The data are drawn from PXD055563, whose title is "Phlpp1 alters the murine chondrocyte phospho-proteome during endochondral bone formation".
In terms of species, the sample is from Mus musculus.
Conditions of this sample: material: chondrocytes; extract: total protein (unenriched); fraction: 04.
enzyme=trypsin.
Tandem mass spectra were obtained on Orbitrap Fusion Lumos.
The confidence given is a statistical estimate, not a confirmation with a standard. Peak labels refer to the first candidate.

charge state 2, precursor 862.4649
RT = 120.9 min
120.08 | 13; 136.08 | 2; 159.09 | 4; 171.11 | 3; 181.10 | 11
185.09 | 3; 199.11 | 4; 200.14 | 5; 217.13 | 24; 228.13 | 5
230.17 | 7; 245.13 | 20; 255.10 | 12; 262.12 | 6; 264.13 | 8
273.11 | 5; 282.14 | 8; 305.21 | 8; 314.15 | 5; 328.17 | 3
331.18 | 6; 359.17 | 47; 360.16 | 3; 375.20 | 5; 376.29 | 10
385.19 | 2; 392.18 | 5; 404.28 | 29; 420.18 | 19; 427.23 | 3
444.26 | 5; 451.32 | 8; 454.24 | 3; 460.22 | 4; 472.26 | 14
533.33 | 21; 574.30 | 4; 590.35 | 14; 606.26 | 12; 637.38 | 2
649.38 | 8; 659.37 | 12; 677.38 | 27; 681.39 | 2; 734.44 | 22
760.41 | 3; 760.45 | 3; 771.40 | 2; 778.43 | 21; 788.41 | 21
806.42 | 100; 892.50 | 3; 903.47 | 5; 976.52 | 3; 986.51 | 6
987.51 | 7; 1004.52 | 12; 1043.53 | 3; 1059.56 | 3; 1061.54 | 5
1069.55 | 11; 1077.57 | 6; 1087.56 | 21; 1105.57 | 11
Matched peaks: 120.08 -> imm(F), 159.09 -> imm(W), 255.10 -> b2-H2O, 273.11 -> b2, 305.21 -> tag ion, 392.18 -> a3, 420.18 -> b3, 451.32 -> y1, 606.26 -> b4, 637.38 -> y3, 734.44 -> y4, 892.50 -> y6
Suggested sequence: [Acetyl]-TEFWLISAPGEK[TMTpro]
Confidence: confident, 99%
Theoretical neutral mass: 1722.9153 Da
Precursor error: -0.0 ppm
Share of listed intensity explained: 17%
Bond coverage: 7 of 11
Protein: V-type proton ATPase subunit C 1 (Atp6v1c1, Q9Z1G3)
Organism: Mus musculus
Precursor neutral mass: 1722.915 Da
Residues whose order the peaks leave open: T1-E2, S7-A8, G10-E11